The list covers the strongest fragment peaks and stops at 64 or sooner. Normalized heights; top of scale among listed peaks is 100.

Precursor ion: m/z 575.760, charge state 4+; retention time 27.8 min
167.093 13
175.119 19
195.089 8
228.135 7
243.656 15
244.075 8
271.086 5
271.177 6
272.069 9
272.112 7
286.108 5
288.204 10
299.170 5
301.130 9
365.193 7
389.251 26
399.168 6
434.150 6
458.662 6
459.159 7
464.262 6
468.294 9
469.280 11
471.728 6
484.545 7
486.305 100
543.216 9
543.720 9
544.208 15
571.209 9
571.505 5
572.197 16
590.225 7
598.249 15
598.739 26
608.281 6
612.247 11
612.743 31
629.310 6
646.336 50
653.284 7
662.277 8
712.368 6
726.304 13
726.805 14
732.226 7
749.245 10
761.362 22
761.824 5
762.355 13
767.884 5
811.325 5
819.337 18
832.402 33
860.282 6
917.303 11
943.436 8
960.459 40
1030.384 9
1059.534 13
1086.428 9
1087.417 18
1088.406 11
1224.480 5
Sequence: QC(cam)YHC(cam)QGLGHVQADC(cam)PTLR
Confidence: 0.99
Molecular formula: C94H146N32O30S3
Calculated monoisotopic mass: 2299.0045 Da
Bonds covered: 11 of 18
Source protein: CCHC-type domain-containing protein (FUG_LOCUS477486, A0A4U9ET18)
Residues: 52-70
Taxon: Gibberella zeae
Neutral mass: 2299.011 Da
Fragment annotation: y1 = 175.119, y2 = 288.204, y3 = 389.251, y4 = 486.305, y4++ = 243.656, y5 = 646.336, y6 = 761.362, y7 = 832.402, y8 = 960.459, y9 = 1059.534, y13++ = 712.368, b5 = 749.245, y2-NH3 = 271.177, y4-H2O = 468.294, y4-NH3 = 469.280, y5-NH3 = 629.310, y8-NH3 = 943.436, y8-H2O++ = 471.728, y14-NH3++ = 767.884, b2-H2O = 271.086, b2-NH3 = 272.069, b3-H2O = 434.150, b4-H2O = 571.209, b4-NH3 = 572.197, b4-H2O++ = 286.108, b5-NH3 = 732.226, b6-NH3 = 860.282, b7-NH3 = 917.303, b7-H2O++ = 458.662, b7-NH3++ = 459.159, b8-NH3 = 1030.384, b9-H2O = 1086.428, b9-NH3 = 1087.417, b9-H2O++ = 543.720, b9-NH3++ = 544.208, b10-NH3 = 1224.480, b10-H2O++ = 612.247, b10-NH3++ = 612.743, b11-NH3++ = 662.277, b12-NH3++ = 726.304, b13-NH3++ = 761.824, b14-NH3++ = 819.337, precursor-NH3++++ = 571.505, GH-CO internal = 167.093, GH internal = 195.089, VQ internal = 228.135, QGL internal = 299.170, YH internal = 301.130, HVQ internal = 365.193, b12-NH3++ 13C = 726.805

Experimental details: Source organism: Fusarium graminearum. Experimental condition: extract: stress granule-enriched fraction. The protease here was trypsin. Mass spectrometer: Q Exactive.